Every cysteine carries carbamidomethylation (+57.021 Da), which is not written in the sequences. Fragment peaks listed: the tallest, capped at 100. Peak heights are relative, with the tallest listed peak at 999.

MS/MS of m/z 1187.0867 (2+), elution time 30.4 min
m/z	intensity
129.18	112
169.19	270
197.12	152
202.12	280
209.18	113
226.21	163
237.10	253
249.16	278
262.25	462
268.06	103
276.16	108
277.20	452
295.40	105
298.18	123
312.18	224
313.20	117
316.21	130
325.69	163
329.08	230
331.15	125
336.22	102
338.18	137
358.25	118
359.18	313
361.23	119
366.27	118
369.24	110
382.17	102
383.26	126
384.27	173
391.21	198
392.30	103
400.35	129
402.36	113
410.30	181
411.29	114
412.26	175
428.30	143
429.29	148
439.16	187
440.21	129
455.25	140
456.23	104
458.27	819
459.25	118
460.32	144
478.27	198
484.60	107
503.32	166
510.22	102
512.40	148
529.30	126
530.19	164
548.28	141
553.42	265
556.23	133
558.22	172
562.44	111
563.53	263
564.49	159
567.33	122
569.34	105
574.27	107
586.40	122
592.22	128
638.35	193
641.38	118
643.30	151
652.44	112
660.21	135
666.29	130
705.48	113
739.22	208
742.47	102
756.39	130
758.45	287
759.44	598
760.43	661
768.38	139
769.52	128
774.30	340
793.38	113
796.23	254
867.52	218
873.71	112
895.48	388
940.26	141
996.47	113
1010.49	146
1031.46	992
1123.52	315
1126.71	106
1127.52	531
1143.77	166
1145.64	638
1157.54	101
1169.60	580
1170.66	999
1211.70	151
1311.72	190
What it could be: {"FENSNIGTAGASDVHVTSKPVDK": 0.99}
Mods: none
Formula: C101H161N29O37
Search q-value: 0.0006
From protein: A-kinase anchor protein 13 (AKAP13, Q12802)
Residues: 508-530
Peaks accounted for:
458.27,y(4)
262.25,y(2)
277.20,b(2)
774.30,y(7)
249.16,a(2)
391.21,b(3)
478.27,b(4)
1311.72,y(12)
1010.49,y(9)
460.32,b(4)-H2O
592.22,b(5)
586.40,y(5)
361.23,y(3)
459.25,y(4) M+1
705.48,b(6)
873.71,y(8)
129.18,y(1)-H2O
574.27,b(5)-H2O
569.34,y(5)-NH3

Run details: The sample analysed here came from Homo sapiens. Experimental condition: run type: fraction series; strain: HCCLM3; material: cultured cells; health: hepatocellular carcinoma; medium: DMEM with 10% fetal bovine serum; extract: whole-cell lysate tryptic peptides, high-pH reversed-phase fractionated; fraction: 3. Peptides were produced with trypsin as the protease. Acquired on Q Exactive HF with HCD. MS2 resolution: low (0.5 m/z tolerance).